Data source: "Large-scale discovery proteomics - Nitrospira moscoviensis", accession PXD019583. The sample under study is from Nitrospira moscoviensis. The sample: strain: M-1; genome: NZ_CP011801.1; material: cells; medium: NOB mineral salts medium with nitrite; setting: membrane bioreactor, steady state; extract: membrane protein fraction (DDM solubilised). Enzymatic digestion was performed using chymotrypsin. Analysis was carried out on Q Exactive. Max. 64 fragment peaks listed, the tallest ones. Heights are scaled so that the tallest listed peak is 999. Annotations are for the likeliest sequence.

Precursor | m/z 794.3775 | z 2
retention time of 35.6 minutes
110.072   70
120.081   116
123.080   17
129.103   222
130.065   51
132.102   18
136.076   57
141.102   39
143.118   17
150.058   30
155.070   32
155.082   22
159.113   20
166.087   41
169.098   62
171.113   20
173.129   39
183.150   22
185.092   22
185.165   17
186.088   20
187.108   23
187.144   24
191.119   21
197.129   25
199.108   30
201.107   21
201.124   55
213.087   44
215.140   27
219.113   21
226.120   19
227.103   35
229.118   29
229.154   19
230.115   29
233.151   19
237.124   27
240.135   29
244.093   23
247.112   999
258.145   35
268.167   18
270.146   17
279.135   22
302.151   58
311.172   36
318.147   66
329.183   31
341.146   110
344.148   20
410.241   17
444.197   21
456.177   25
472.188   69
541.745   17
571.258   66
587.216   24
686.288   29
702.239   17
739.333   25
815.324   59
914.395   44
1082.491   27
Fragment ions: int. AP-CO = 141.102, int. VA-CO = 143.118, y1 = 150.058, int. VS-CO = 159.113, int. AP = 169.098, int. VA = 171.113, int. DP-CO = 185.092, int. VS = 187.108, a2 = 201.124, int. DP = 213.087, b2 = 229.118, int. AAP = 240.135, int. DQ = 244.093, y2 = 247.112, int. SVA = 258.145, y3 = 318.147, int. SVAA = 329.183, int. PDQ = 341.146, b3 = 344.148, int. PDQM = 472.188, int. PDQMV = 571.258, b7 = 815.324, b8 = 914.395, b10-H2O = 1082.491
Proposed peptide: LDDPDQMVVSVAAPM - near certain, 99%
PTMs: none; Elemental formula: C67H110N16O24S2; Calculated monoisotopic mass: 1586.7320 Da; Explained intensity: 58%; Organism: Nitrospira moscoviensis; Observed mass: 1586.740 Da; Stretches of unproven order: L1-D2, P4-M7, V9-A12